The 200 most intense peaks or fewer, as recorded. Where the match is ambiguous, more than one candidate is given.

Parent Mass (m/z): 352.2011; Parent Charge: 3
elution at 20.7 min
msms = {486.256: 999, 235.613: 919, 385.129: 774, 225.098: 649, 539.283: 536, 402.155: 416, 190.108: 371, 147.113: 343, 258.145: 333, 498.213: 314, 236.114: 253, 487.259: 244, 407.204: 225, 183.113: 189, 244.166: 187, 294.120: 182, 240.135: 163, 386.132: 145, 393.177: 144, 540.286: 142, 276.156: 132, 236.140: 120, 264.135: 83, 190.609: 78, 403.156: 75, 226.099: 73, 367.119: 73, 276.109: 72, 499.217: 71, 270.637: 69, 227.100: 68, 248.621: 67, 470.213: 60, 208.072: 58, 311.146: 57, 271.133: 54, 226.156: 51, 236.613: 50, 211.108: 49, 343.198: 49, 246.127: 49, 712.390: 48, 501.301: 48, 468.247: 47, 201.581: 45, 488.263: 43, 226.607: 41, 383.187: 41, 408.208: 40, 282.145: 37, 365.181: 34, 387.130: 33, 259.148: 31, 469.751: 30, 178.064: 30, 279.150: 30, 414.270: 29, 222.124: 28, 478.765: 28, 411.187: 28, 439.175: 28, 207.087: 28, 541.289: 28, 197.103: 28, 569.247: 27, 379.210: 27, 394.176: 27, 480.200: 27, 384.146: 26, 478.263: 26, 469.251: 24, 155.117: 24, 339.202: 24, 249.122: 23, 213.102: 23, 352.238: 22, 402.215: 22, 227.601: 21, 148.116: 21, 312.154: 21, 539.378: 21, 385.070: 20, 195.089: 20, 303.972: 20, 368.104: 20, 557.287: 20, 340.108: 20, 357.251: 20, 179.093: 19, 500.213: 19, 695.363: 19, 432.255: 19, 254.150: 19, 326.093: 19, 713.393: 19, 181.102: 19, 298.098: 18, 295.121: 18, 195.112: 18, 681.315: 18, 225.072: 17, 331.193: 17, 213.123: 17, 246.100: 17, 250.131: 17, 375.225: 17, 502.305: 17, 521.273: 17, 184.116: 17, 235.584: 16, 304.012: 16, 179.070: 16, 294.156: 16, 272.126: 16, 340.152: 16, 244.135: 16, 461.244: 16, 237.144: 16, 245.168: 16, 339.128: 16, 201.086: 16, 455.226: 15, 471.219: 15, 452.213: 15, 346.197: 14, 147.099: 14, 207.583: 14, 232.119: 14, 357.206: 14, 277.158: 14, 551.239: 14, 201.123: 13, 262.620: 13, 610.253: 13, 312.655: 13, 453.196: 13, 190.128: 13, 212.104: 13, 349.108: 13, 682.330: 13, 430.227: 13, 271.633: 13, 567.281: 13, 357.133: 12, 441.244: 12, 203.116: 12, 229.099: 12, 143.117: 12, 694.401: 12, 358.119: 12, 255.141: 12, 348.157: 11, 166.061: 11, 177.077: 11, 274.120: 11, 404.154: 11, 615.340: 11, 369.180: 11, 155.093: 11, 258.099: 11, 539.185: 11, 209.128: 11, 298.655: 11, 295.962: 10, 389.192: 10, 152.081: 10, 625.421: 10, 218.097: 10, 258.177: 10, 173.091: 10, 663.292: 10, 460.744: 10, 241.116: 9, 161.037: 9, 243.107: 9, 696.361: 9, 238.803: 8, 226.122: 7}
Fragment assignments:
147.11  y1
148.12  y1 isotope
226.16  y2-H2O
244.17  y2
245.17  y2 isotope
343.20  b3
346.20  prec-H2O^3+
357.25  y3
414.27  y4
469.75  y9-NH3^2+
478.26  y9^2+
478.77  y9^2+ isotope
501.30  y5
502.31  y5 isotope
615.34  y6
681.32  b7-NH3
695.36  y7-NH3
696.36  y7-NH3 isotope
712.39  y7
713.39  y7 isotope
Proposed sequence: VKDPNSGLPK
Probability correct: 90%
Modified residues: none | Error: -0.4 ppm | Cleavages seen: 8 of 9 | Protein: Drebrin-like protein (DBNL, A6H7G2) | Residues: 69-78 | Organism: Bos taurus

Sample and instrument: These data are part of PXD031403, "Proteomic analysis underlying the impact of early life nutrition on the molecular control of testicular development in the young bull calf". Organism of origin: Bos taurus. The sample: material: testes parenchyma. Enzymatic digestion was performed using trypsin. The instrument was Q Exactive, and the fragmentation method was HCD.